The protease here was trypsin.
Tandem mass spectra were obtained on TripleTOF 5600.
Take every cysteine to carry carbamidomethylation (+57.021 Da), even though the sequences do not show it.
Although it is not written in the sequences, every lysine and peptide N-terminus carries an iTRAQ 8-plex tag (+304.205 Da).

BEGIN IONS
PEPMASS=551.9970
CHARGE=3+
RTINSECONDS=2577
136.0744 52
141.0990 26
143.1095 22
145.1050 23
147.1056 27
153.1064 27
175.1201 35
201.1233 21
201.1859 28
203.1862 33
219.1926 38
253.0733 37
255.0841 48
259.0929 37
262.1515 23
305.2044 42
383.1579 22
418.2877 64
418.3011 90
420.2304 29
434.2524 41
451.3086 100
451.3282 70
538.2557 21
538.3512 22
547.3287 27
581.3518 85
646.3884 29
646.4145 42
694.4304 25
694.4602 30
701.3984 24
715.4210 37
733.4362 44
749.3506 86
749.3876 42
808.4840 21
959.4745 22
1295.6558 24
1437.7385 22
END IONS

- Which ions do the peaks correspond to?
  [(808.4840, "y(4)"), (418.3011, "b(1) +L"), (646.4145, "b(3) +LD"), (733.4362, "b(4) +S"), (715.4210, "b(4)-18")]

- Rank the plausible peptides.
  LLDSIEDLK (0.98)

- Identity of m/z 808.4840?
  Assignment for m/z 808.4840: y(4), i.e. the last 4 residues (EDLK), charge 1+.

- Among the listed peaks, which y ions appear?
  y4.

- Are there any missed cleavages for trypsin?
  No missed sites.